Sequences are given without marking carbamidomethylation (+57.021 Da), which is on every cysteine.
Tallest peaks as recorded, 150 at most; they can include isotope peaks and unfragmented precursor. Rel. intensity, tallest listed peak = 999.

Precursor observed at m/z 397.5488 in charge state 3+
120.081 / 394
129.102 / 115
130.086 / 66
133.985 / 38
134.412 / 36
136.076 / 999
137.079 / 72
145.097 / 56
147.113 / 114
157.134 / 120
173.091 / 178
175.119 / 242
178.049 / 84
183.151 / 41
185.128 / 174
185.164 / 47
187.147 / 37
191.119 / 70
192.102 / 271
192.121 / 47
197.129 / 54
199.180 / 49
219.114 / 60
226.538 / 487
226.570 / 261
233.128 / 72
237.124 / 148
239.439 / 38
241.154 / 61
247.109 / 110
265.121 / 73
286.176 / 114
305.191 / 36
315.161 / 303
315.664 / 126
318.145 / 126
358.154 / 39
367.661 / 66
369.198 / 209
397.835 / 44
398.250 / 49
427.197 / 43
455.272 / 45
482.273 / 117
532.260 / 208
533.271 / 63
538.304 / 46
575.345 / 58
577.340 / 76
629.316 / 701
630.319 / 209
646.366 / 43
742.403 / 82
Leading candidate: YTALLPYGHR
Confidence: 99%
Other contenders: nothing close
PTMs: none
Molecular formula: C56H83N15O14
Monoisotopic mass: 1189.6244 Da
Error: +0.1 ppm
Matched intensity: 58%
Cleavages seen: 6 of 9
Ion assignments: imm. Y = 136.076; imm. Y M+1 = 137.079; internal TA-CO = 145.097; internal AL-CO = 157.134; internal TA = 173.091; y1 = 175.119; internal AL = 185.128; a2 = 237.124; b2-H2O = 247.109; b2 = 265.121; internal TAL = 286.176; y5(2+) = 315.161; y5(2+) M+1 = 315.664; b3-H2O = 318.145; internal YGH = 358.154; y3 = 369.198; y4 = 532.260; y5 = 629.316; y5 M+1 = 630.319; y6 = 742.403

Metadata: In terms of species, the sample is from Fomitopsis pinicola. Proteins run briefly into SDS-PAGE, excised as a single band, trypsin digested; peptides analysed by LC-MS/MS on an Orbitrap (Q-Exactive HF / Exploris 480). Digested with trypsin. Acquired on Orbitrap Exploris 480.